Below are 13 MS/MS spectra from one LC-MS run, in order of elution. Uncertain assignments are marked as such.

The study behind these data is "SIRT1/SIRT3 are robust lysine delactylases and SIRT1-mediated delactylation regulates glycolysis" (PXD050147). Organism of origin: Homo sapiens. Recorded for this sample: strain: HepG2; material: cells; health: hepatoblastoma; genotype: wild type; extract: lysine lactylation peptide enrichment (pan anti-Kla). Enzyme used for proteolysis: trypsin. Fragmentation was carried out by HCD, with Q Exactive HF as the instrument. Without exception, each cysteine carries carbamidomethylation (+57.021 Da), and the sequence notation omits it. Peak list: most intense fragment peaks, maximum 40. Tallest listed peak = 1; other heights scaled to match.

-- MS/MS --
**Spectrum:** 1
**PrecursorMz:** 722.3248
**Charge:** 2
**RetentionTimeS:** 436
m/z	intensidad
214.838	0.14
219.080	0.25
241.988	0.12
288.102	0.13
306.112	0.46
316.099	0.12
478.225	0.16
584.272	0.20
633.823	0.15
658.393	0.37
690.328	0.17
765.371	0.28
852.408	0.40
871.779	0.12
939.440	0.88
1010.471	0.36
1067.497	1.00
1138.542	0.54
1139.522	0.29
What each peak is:
478.225	y4
765.371	y6 +SK[Lactyl]
852.408	y7 +S
939.440	y8 +S
1010.471	y9 +A
1067.497	y10 +G
1138.542	y11 +A
306.112	b3 +ASM[Oxidation]
288.102	b3-H2O
690.328	precursor-CH4SO(2+)
219.080	internal M[Oxidation]A
First choice: ASM[Oxidation]AGASSSK[Lactyl]ESSR
Assignment confidence: very likely
Matched intensity: 75%
Cleavages seen: 7 of 13
Protein's organism: Homo sapiens
Stretches of unproven order: A1-M3, S9-K10, E11-R14

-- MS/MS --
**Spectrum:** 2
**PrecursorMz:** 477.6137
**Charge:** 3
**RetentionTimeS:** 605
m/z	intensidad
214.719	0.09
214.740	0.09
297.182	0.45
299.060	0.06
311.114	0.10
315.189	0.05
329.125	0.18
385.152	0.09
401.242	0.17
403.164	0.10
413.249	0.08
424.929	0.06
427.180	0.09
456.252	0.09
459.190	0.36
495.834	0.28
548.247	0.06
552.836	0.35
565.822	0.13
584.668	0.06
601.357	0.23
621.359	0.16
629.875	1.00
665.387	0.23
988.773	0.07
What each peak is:
552.836	y9(2+)
601.357	y10(2+) +P
401.242	y10(3+)
629.875	y11(2+) +G
665.387	y12(2+) +A
621.359	y11-NH3(2+)
First choice: TAGPPK[Lactyl]RPGRPPK
Assignment confidence: long shot
Lower-ranked matches: TAGPPKRPGRPPK[Lactyl] (long shot)

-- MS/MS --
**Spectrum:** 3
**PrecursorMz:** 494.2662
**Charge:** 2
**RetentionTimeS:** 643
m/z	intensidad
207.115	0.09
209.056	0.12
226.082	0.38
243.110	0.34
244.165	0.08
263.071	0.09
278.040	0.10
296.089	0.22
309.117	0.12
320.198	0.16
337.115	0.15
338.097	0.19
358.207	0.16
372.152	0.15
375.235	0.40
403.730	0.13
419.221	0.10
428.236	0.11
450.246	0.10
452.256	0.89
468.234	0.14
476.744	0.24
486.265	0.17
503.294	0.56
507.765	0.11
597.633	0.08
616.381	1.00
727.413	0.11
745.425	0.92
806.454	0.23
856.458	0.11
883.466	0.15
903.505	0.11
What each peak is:
375.235	y2 +K[Lactyl]R
503.294	y3 +Q
616.381	y4 +L
745.425	y5 +E
243.110	b2 +NQ
372.152	b3 +E
358.207	y2-NH3
486.265	y3-NH3
727.413	y5-H2O
856.458	y6-NH3
428.236	y6-H2O(2+)
226.082	b2-NH3
First choice: NQELQK[Lactyl]R
Assignment confidence: very likely
Matched intensity: 55%
Cleavages seen: 4 of 6
Protein's organism: Homo sapiens
Stretches of unproven order: N1-Q2, K6-R7

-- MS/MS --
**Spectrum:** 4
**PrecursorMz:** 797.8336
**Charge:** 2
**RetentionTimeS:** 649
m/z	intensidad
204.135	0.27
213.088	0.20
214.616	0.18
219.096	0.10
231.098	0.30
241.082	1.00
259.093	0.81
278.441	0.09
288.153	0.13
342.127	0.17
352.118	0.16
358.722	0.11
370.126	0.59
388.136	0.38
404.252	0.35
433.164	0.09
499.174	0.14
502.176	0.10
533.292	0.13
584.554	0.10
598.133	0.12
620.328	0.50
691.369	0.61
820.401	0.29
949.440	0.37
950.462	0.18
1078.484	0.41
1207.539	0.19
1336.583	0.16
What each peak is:
204.135	y2 +GK
404.252	y3 +K[Lactyl]
533.292	y4 +E
620.328	y5 +S
691.369	y6 +A
820.401	y7 +E
949.440	y8 +E
1078.484	y9 +E
1207.539	y10 +E
1336.583	y11 +E
259.093	b2 +EE
388.136	b3 +E
241.082	b2-H2O
370.126	b3-H2O
499.174	b4-H2O
231.098	a2
First choice: EEEEEEEASEK[Lactyl]GK
Assignment confidence: very likely
Matched intensity: 79%
Cleavages seen: 10 of 12
Protein's organism: Homo sapiens
Stretches of unproven order: G12-K13

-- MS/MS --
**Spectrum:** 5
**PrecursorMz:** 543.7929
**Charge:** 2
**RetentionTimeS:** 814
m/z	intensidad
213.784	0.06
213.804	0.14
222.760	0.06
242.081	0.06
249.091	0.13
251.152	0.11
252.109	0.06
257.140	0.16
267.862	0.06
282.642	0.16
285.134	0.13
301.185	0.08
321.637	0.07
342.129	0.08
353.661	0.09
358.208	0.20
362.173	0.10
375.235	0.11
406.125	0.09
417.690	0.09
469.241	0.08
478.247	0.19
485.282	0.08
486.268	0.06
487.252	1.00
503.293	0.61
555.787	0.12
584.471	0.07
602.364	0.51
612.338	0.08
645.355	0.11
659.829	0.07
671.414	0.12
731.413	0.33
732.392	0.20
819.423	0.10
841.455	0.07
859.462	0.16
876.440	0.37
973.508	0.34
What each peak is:
301.185	y3 +PGK
358.208	y4 +G
645.355	y6 +K[Lactyl]S
732.392	y7 +S
819.423	y8 +S
876.440	y9 +G
973.508	y10 +P
487.252	y10(2+)
478.247	y10-H2O(2+)
First choice: LPGSSK[Lactyl]SGPGK
Assignment confidence: likely

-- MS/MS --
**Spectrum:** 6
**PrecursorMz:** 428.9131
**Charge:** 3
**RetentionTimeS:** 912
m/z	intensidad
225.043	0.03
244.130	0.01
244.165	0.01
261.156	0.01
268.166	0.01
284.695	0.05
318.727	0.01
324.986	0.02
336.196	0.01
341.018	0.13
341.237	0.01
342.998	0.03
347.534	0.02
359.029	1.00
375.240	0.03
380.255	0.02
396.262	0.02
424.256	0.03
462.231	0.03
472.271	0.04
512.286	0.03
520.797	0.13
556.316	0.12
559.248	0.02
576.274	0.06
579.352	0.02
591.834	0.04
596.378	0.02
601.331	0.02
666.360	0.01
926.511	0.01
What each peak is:
261.156	y2 +NK
462.231	y4 +SN
576.274	y5 +N
596.378	b5
244.130	y2-NH3
559.248	y5-NH3
579.352	b5-NH3
First choice: K[Lactyl]KPGLLNSNNK
Assignment confidence: long shot
Lower-ranked matches: KK[Lactyl]PGLLNSNNK (long shot)

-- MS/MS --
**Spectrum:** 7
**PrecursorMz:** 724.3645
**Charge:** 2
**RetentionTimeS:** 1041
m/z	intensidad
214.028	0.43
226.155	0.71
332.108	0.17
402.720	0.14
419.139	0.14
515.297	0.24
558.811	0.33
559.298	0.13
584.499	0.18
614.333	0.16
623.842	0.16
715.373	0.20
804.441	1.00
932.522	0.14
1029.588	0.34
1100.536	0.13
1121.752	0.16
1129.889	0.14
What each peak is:
804.441	y6
402.720	y6(2+)
932.522	y7 +K
1029.588	y8 +P
515.297	y8(2+)
558.811	y9(2+) +S
332.108	b3 +SDE
419.139	b4 +S
614.333	y10-H2O(2+)
226.155	internal PK
First choice: SDESPKPGK[Lactyl]FQR
Assignment confidence: toss-up

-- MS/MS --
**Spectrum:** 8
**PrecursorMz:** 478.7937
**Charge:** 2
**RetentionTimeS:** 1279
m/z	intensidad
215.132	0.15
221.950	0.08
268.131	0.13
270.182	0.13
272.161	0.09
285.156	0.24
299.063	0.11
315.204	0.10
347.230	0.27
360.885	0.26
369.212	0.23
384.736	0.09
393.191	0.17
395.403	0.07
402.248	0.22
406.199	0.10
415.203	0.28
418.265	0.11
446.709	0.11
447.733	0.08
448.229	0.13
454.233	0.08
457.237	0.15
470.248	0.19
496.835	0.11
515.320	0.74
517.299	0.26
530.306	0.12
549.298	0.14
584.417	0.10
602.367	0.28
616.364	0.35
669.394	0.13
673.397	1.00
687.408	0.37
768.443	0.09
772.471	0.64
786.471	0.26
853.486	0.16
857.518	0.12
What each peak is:
347.230	y2 +K[Lactyl]K
418.265	y3 +A
515.320	y4 +P
616.364	y5 +T
687.408	y6 +A
786.471	y7 +V
857.518	y8 +A
270.182	b3 +VAV
669.394	y6-H2O
384.736	y7-H2O(2+)
272.161	internal VAT
369.212	internal PAK[Lactyl]
First choice: VAVATPAK[Lactyl]K
Assignment confidence: likely
Lower-ranked matches: VAVATPAKK[Lactyl] (long shot)

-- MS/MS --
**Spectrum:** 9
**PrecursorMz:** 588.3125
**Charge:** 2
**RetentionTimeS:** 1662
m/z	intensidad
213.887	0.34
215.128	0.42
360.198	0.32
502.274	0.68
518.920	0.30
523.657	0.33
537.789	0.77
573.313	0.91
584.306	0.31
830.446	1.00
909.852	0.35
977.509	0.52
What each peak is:
360.198	y3 +GQR
502.274	y5 +AA
573.313	y6 +A
830.446	y8 +GK[Lactyl]
977.509	y9 +F
537.789	y10(2+) +P
First choice: TPFGK[Lactyl]AAAGQR
Assignment confidence: very likely
Matched intensity: 67%
Cleavages seen: 6 of 10
Protein's organism: Homo sapiens
Stretches of unproven order: G4-K5, G9-R11

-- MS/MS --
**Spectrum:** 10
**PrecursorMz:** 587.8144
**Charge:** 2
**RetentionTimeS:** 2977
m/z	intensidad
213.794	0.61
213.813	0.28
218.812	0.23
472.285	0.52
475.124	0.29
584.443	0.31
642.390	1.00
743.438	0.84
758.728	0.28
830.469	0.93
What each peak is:
472.285	y3 +PK[Lactyl]R
642.390	y5 +GL
743.438	y6 +T
830.469	y7 +S
First choice: GTWSTGLPK[Lactyl]R
Assignment confidence: toss-up

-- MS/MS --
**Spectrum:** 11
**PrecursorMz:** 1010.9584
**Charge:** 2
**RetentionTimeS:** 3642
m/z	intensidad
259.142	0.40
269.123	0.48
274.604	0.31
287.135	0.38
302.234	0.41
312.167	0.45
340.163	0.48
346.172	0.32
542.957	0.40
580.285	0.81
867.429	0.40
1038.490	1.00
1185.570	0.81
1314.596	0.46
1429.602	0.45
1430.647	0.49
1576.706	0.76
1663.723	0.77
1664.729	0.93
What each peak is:
580.285	y4
867.429	y6 +SK[Lactyl]
1038.490	y8 +GN
1185.570	y9 +F
1314.596	y10 +E
1576.706	y12 +FD
1663.723	y13 +S
287.135	b4
269.123	b4-H2O
340.163	b5-H2O
1664.729	y13 iso1
First choice: GTGAASFDEFGNSK[Lactyl]YQNR
Assignment confidence: toss-up

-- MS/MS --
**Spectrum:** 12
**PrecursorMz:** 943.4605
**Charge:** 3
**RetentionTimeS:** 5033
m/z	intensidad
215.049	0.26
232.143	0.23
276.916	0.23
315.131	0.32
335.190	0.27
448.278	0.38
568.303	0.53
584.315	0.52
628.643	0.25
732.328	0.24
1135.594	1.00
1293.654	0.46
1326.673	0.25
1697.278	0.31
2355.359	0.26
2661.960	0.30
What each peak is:
335.190	y3 +STK
448.278	y4 +L
1135.594	y11
568.303	y11(2+)
1293.654	y13 +GT
315.131	b3 +QGE
First choice: QGEVSK[Lactyl]AASADSTTEGTPADGFTVLSTK as its M+1 isotope
Assignment confidence: toss-up

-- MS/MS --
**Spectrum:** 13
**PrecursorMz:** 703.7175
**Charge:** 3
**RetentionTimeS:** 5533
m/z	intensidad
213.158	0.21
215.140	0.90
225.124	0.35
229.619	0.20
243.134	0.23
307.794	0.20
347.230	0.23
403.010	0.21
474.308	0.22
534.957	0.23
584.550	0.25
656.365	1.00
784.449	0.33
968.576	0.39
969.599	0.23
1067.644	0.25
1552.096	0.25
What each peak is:
347.230	y2 +K[Lactyl]K
656.365	y5 +PPD
784.449	y6 +K
968.576	y8 +LA
1067.644	y9 +V
243.134	b2 +EI
225.124	b2-H2O
215.140	a2
213.158	internal IV
First choice: EIEGEEIEIVLAKPPDK[Lactyl]K
Assignment confidence: toss-up